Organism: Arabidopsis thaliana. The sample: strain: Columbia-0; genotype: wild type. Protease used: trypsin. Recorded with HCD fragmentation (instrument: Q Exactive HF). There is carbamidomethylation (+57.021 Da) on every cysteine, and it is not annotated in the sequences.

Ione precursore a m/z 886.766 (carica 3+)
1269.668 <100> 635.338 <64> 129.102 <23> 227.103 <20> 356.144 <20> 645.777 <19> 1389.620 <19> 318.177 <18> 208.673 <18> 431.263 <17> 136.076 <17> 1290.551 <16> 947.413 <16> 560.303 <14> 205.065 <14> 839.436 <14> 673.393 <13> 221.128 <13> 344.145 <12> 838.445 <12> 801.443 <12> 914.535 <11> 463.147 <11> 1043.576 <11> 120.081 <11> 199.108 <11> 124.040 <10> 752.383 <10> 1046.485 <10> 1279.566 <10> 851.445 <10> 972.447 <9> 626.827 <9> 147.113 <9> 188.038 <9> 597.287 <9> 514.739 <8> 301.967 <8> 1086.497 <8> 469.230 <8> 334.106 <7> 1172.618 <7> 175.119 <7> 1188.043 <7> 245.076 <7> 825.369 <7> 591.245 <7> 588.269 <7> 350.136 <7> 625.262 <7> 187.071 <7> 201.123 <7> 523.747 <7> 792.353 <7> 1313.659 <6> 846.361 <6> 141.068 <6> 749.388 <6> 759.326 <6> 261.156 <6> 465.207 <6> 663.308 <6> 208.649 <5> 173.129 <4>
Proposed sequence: GM(+15.99)EEKPASTVEDVPEELQLELGNK (0.99)
Calculated monoisotopic mass: 2657.2742 Da | Explained intensity: 71% | Order not shown by the fragments: G1-M2, P6-A7
Fragment matches:
- 129.10: y1-H2O
- 147.11: y1
- 173.13: internal-TV-CO
- 199.11: internal-PE-CO
- 201.12: internal-TV
- 205.07: b2
- 227.10: internal-PE
- 245.08: internal-ED
- 261.16: y2
- 318.18: y3
- 334.11: b3
- 344.15: internal-VED
- 356.14: internal-PEE
- 431.26: y4
- 463.15: b4
- 465.21: b9-H2O++
- 469.23: internal-PEEL
- 514.74: b10-H2O++
- 523.75: b10++
- 560.30: y5
- 588.27: b11++
- 591.25: b5
- 597.29: internal-PEELQ
- 626.83: y11-NH3++
- 635.34: y11++
- 645.78: b12++
- 673.39: y6
- 759.33: b7
- 801.44: y7
- 846.36: b8
- 914.54: y8
- 947.41: b9
- 1043.58: y9
- 1046.49: b10
- 1172.62: y10
- 1269.67: y11
- 1290.55: b12
- 1389.62: b13